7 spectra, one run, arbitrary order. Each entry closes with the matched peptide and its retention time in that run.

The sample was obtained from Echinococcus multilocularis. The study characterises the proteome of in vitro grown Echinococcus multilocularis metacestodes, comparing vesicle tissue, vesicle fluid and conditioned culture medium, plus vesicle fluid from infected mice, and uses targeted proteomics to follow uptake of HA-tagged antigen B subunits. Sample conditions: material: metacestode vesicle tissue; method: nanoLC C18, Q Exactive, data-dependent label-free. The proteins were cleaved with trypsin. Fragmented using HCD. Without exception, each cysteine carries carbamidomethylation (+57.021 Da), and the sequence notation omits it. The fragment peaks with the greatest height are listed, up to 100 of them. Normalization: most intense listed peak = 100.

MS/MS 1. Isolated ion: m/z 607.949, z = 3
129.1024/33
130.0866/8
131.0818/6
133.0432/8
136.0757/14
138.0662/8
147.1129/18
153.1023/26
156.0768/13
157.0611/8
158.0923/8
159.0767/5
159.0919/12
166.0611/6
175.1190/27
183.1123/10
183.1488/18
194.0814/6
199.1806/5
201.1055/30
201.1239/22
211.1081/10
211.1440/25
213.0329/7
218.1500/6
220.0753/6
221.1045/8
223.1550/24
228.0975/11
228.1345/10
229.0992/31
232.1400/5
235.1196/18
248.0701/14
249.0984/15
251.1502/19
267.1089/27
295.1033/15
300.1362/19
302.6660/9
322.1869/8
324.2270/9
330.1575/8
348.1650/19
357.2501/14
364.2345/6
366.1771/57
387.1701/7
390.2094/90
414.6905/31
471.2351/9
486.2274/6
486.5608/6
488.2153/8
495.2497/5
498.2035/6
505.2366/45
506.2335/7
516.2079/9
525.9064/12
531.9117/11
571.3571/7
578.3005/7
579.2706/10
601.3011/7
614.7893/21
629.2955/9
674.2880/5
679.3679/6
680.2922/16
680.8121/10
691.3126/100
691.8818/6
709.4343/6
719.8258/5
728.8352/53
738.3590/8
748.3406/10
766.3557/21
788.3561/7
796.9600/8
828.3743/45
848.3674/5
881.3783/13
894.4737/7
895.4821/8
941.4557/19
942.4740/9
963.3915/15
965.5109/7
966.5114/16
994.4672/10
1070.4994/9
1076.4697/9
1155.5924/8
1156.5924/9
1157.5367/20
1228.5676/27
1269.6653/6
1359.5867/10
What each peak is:
175.1190,y1 +R
232.1400,y2 +G
390.2094,y4 +GT
505.2366,y5 +D
691.3126,y6 +W
828.3743,y7 +H
414.6905,y7^2+
941.4557,y8 +L
471.2351,y8^2+
1070.4994,y9 +E
1157.5367,y10 +S
579.2706,y10^2+
1228.5676,y11 +A
614.7893,y11^2+
728.8352,y13^2+ +PM
486.2274,y13^3+
531.9117,y14^3+ +H
366.1771,b3 +VEH
881.3783,b8
994.4672,b9 +L
158.0923,y1-NH3
674.2880,y6-NH3
719.8258,y13-H2O^2+
788.3561,y14-H2O^2+
211.1081,b2-H2O
348.1650,b3-H2O
201.1239,a2
131.0818,int AS-CO
159.0767,int AS
201.1055,int PM-CO
223.1550,int LH-CO
229.0992,int PM
235.1196,int HP
249.0984,int EH-H2O
251.1502,int LH
267.1089,int EH
300.1362,int PMA
387.1701,int PMAS
629.2955,int PMASEL
159.0919,imm. W
486.5608,y13^3+ iso1
Candidate: VEHPMASELHWDGTGR
Certainty: firm
tR = 25.5 min

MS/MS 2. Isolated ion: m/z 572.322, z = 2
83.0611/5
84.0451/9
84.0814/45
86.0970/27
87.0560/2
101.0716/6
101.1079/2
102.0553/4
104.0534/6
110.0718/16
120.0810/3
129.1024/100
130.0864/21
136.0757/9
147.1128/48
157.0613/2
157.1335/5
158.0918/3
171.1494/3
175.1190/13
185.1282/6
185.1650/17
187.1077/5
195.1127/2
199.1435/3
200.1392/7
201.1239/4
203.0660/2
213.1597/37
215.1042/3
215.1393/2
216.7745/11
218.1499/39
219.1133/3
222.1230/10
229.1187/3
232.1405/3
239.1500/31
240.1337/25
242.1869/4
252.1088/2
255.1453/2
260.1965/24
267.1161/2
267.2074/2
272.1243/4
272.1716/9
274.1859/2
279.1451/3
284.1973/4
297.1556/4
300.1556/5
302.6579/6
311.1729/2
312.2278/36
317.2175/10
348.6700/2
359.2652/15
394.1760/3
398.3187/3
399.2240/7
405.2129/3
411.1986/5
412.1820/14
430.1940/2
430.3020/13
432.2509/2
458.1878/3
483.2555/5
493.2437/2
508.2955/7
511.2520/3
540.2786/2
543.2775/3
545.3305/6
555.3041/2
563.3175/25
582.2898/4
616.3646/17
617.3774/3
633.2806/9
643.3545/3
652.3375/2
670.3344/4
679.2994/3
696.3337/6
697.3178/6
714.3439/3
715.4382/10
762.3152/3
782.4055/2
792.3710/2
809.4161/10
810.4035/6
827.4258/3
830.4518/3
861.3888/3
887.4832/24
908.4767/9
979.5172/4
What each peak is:
147.1128,y1 +K
218.1499,y2 +A
317.2175,y3 +V
430.3020,y4 +L
545.3305,y5 +D
616.3646,y6 +A
715.4382,y7 +V
830.4518,y8 +D
887.4832,y9 +G
508.2955,y10^2+ +K
300.1556,b6^2+
714.3439,b7 +D
827.4258,b8 +L
129.1024,y1-H2O
130.0864,y1-NH3
200.1392,y2-H2O
201.1239,y2-NH3
239.1500,b2-H2O
240.1337,b2-NH3
297.1556,b3-NH3
411.1986,b4-H2O
412.1820,b4-NH3
511.2520,b5-NH3
582.2898,b6-NH3
696.3337,b7-H2O
697.3178,b7-NH3
348.6700,b7-H2O^2+
809.4161,b8-H2O
810.4035,b8-NH3
405.2129,b8-H2O^2+
908.4767,b9-H2O
979.5172,b10-H2O
101.0716,a1
563.3175,parent-H2O^2+
185.1650,int LV-CO
187.1077,int DV-CO
213.1597,int LV
215.1042,int DV
229.1187,int DL
272.1243,int GDV
284.1973,int LVA
399.2240,int VADL
84.0451,imm. Q-NH3
84.0814,imm. K-NH3
86.0970,imm. L/I
101.1079,imm. K
Candidate: QKGDVADLVAK
Certainty: firm
tR = 19.7 min

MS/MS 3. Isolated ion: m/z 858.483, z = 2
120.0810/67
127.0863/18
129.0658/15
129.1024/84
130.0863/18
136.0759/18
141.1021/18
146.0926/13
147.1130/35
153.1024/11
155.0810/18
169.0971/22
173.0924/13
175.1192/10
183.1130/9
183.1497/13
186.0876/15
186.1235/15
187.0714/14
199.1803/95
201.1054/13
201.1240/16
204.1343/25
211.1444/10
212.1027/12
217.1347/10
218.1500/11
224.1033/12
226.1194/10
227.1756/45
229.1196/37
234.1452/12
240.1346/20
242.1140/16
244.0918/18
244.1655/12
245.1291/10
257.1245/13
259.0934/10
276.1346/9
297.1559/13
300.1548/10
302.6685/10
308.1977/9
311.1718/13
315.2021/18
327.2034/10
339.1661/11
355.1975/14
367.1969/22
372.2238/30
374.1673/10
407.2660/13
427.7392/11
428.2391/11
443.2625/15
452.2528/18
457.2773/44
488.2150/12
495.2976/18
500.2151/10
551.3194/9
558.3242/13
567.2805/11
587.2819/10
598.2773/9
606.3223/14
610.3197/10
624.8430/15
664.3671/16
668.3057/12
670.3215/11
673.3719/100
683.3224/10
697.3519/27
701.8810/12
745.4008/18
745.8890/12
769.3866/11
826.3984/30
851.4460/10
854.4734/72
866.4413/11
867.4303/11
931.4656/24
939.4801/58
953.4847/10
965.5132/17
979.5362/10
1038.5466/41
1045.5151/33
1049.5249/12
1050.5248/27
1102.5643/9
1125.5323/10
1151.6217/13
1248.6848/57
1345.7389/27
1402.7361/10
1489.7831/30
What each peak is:
147.1130,y1 +K
204.1343,y2 +G
367.1969,y3 +Y
495.2976,y4 +K
610.3197,y5 +D
697.3519,y6 +S
826.3984,y7 +E
939.4801,y8 +L
1038.5466,y9 +V
1151.6217,y10 +L
1248.6848,y11 +P
624.8430,y11^2+
1345.7389,y12 +P
673.3719,y12^2+
701.8810,y13^2+ +G
1489.7831,y14 +S
745.4008,y14^2+
227.1756,b2 +IL
129.1024,y1-H2O
130.0863,y1-NH3
186.1235,y2-H2O
664.3671,y12-H2O^2+
199.1803,a2
224.1033,int SGP-H2O
242.1140,int SGP
308.1977,int PPL
339.1661,int SGPP
355.1975,int LSGP
407.2660,int PPLV
136.0759,imm. Y
Candidate: ILSGPPLVLESDKYGK
Certainty: firm
tR = 32.6 min

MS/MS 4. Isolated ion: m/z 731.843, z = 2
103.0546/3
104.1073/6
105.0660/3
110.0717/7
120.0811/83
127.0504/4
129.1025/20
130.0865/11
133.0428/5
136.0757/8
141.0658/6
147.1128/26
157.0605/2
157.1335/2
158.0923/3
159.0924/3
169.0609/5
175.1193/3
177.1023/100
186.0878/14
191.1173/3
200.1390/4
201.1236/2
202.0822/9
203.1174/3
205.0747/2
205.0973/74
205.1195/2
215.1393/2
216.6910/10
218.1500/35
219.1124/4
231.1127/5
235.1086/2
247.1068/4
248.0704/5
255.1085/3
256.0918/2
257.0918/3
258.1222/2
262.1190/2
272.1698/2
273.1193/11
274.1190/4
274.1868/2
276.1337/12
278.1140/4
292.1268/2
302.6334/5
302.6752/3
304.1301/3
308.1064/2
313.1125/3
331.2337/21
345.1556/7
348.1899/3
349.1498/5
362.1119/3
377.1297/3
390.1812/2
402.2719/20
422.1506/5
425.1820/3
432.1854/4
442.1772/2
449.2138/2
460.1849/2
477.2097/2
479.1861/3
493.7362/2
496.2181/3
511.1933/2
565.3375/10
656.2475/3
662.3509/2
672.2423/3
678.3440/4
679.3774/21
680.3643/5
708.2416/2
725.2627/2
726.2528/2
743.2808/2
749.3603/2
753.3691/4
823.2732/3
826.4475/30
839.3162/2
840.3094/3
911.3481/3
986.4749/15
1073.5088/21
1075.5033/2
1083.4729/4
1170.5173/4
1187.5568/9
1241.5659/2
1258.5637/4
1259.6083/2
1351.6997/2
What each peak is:
147.1128,y1 +K
218.1500,y2 +A
331.2337,y3 +L
402.2719,y4 +A
565.3375,y5 +Y
679.3774,y6 +N
826.4475,y7 +F
986.4749,y8 +C
493.7362,y8^2+
1073.5088,y9 +S
1187.5568,y10 +N
205.0973,b2 +GF
276.1337,b3 +A
390.1812,b4 +N
477.2097,b5 +S
129.1025,y1-H2O
130.0865,y1-NH3
200.1390,y2-H2O
201.1236,y2-NH3
662.3509,y6-NH3
1170.5173,y10-NH3
1241.5659,y11-NH3
258.1222,b3-H2O
460.1849,b5-NH3
177.1023,a2
449.2138,a5
158.0923,int AN-CO
186.0878,int AN
191.1173,int FA-CO
202.0822,int NS
219.1124,int FA
235.1086,int YA
248.0704,int SC
255.1085,int ANS-H2O
262.1190,int FN
273.1193,int ANS
278.1140,int NY
308.1064,int CF
348.1899,int YAL
349.1498,int NYA
362.1119,int NSC
422.1506,int CFN
425.1820,int FNY
496.2181,int FNYA
120.0811,imm. F
133.0428,imm. C(cam)
136.0757,imm. Y
Candidate: GFANSCFNYALAK
Certainty: firm
tR = 31.9 min

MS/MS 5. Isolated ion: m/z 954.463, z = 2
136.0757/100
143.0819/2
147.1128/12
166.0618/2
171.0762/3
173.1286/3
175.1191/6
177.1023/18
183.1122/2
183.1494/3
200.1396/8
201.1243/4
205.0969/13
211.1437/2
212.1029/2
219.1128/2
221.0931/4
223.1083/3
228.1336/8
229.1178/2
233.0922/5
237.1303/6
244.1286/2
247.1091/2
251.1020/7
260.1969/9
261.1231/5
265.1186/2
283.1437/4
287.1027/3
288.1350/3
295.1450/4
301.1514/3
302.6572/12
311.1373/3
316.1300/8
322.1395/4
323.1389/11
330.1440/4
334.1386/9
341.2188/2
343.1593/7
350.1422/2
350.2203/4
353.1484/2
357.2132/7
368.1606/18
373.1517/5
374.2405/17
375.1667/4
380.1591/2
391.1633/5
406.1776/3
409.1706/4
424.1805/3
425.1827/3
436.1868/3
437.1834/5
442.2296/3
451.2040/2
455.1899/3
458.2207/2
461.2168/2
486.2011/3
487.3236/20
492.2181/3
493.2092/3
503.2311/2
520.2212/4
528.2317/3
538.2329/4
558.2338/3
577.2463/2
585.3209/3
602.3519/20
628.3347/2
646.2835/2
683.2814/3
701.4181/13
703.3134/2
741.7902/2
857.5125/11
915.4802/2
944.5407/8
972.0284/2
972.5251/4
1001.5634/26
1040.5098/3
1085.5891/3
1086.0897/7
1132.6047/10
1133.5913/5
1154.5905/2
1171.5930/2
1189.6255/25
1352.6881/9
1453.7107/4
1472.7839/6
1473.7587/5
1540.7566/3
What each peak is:
147.1128,y1 +K
260.1969,y2 +L
374.2405,y3 +N
487.3236,y4 +L
602.3519,y5 +D
701.4181,y6 +V
857.5125,y8 +GV
944.5407,y9 +S
1001.5634,y10 +G
1132.6047,y11 +M
1189.6255,y12 +G
1352.6881,y13 +Y
1540.7566,y15 +ST
205.0969,b2 +GF
368.1606,b3 +Y
455.1899,b4 +S
357.2132,y3-NH3
585.3209,y5-NH3
437.1834,b4-H2O
538.2329,b5-H2O
177.1023,a2
200.1396,int LN-CO
201.1243,int DL-CO
221.0931,int YG
223.1083,int YS-CO
228.1336,int LN
229.1178,int DL
233.0922,int YS-H2O
244.1286,int SGV
247.1091,int TY-H2O
251.1020,int YS
265.1186,int TY
283.1437,int FY-CO
301.1514,int GSGV
311.1373,int FY
322.1395,int TYG
341.2188,int LNL
343.1593,int DLN
409.1706,int STYG
442.2296,int VDLN
136.0757,imm. Y
Candidate: GFYSTYGMGSGVVDLNLK
Certainty: firm
tR = 39.4 min

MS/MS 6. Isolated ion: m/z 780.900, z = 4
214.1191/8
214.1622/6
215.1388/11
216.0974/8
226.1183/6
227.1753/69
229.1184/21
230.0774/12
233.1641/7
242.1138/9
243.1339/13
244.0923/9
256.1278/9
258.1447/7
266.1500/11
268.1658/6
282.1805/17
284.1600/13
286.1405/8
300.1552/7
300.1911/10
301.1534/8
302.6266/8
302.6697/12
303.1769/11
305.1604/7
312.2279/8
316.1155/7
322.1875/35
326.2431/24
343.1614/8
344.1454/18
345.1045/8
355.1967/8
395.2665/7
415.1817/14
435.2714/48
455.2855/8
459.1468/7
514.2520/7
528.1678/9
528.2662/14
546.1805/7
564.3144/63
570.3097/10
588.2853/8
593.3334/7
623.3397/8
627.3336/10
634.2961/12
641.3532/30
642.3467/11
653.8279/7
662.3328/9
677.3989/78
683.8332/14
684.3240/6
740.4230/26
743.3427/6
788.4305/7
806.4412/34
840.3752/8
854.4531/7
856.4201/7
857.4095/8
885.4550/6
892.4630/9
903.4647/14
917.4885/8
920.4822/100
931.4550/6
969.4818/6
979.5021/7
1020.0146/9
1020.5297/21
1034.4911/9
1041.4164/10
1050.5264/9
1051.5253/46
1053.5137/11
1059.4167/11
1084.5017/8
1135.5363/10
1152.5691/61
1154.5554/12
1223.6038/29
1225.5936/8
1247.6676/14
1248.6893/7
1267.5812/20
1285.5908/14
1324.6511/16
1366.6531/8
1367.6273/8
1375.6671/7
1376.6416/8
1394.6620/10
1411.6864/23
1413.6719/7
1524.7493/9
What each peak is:
322.1875,y2 +FR
435.2714,y3 +L
564.3144,y4 +E
677.3989,y5 +L
806.4412,y6 +E
920.4822,y7 +N
1051.5253,y8 +M
1152.5691,y9 +T
1223.6038,y10 +A
1324.6511,y11 +T
1411.6864,y12 +S
1524.7493,y13 +L
227.1753,b2 +LI
326.2431,b3 +V
455.2855,b4 +E
570.3097,b5 +D
641.3532,b6 +A
740.4230,b7 +V
854.4531,b8 +N
969.4818,b9 +D
1084.5017,b10 +D
1285.5908,b12 +NS
305.1604,y2-NH3
788.4305,y6-H2O
903.4647,y7-NH3
1034.4911,y8-NH3
1135.5363,y9-NH3
653.8279,y11-H2O^2+
1394.6620,y12-NH3
623.3397,b6-H2O
1267.5812,b12-H2O
1366.6531,b13-H2O
1367.6273,b13-NH3
214.1191,int VN
215.1388,int EL-CO
216.0974,int NE-CO
229.1184,int VE
230.0774,int ND
243.1339,int EL
244.0923,int NE
282.1805,int SVI-H2O
286.1405,int DAV
300.1911,int SVI
312.2279,int VIV
316.1155,int EDA
344.1454,int VED
345.1045,int NDD
415.1817,int VEDA
459.1468,int NDDN
Candidate: LIVEDAVNDDNSVIVLSTATMNELELFR
Certainty: firm
tR = 51.4 min

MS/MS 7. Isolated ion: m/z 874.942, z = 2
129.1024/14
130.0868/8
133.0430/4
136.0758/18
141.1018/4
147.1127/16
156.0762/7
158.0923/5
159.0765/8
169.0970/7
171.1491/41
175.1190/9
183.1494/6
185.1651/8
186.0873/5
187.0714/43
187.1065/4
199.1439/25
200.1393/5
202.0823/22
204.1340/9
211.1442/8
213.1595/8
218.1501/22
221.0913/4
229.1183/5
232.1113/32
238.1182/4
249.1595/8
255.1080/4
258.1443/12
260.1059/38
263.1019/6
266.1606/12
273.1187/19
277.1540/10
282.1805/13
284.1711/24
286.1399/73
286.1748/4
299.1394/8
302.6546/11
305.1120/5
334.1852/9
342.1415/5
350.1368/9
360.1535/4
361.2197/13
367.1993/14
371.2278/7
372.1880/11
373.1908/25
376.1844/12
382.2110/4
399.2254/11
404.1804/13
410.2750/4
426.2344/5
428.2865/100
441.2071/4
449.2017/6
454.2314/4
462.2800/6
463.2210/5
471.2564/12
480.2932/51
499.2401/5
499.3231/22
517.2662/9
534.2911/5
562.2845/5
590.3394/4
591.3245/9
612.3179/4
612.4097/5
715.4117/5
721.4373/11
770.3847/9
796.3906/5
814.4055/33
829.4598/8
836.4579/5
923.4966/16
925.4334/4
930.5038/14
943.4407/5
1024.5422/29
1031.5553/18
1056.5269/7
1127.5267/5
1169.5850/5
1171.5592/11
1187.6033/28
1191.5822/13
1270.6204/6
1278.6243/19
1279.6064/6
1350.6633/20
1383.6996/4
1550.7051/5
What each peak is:
147.1127,y1 +K
284.1711,y2 +H
480.2932,y4 +PV
721.4373,y6 +IQ
836.4579,y7 +D
923.4966,y8 +S
1024.5422,y9 +T
1187.6033,y10 +Y
1350.6633,y11 +Y
187.0714,b2 +GE
286.1399,b3 +V
399.2254,b4 +L
562.2845,b5 +Y
129.1024,y1-H2O
130.0868,y1-NH3
266.1606,y2-H2O
462.2800,y4-H2O
591.3245,y5-NH3
1169.5850,y10-H2O
159.0765,a2
258.1443,a3
371.2278,a4
534.2911,a5
334.1852,int PVH
454.2314,int DIQP
136.0758,imm. Y
Candidate: GEVLYYTSDIQPVHK
Certainty: good
tR = 28.7 min